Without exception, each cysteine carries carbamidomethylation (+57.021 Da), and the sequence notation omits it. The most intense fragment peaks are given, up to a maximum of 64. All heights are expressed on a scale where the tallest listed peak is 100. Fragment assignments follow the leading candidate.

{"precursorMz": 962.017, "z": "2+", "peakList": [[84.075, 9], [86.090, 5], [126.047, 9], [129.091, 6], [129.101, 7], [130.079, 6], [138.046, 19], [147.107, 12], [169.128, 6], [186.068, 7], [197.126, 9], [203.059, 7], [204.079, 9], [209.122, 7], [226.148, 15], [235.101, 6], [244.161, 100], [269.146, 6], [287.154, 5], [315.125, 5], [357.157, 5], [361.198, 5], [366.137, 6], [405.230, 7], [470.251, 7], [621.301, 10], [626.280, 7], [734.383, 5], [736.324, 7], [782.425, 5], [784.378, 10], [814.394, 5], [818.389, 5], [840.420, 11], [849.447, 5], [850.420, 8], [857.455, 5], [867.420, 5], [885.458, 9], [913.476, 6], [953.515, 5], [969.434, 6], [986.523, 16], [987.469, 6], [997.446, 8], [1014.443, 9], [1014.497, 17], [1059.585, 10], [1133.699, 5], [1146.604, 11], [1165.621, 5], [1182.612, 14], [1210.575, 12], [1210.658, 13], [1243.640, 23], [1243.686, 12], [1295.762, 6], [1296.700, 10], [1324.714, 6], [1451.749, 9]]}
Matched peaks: 244.161 y2 | 361.198 b3 | 784.378 b6 | 1210.575 b10 | 1451.749 b13 | 840.420 b15^2 | 129.101 y1-H2O | 287.154 b2-NH3 | 867.420 b7-H2O | 997.446 b8-NH3
Sequence: RFGPYYTEPVIAGLDPK
Confidence in the match: fairly high
Modified residues: none
Chemical formula: C91H135N21O25
Theoretical neutral mass: 1921.9938 Da
Bond coverage: 5 of 16
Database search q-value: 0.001
From protein: Proteasome subunit beta type-3 (PSMB3, P49720)
Order not shown by the fragments: R1-G3, P4-Y6, T7-V10, I11-G13, L14-D15, P16-K17

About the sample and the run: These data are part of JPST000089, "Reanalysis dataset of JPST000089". Sampled organism(s): Homo sapiens. Fibroblast protein digest analysed without prefractionation on a 2 m monolithic silica C18 capillary column, TripleTOF 5600; searched with ProteinPilot, X!Tandem and Comet against UniProt/Swiss-Prot human, 1% FDR by target-decoy. Recorded for this sample: strain: TIG-120; material: dermal fibroblast cells. Proteins were cut into peptides with trypsin. MS used: TripleTOF 5600.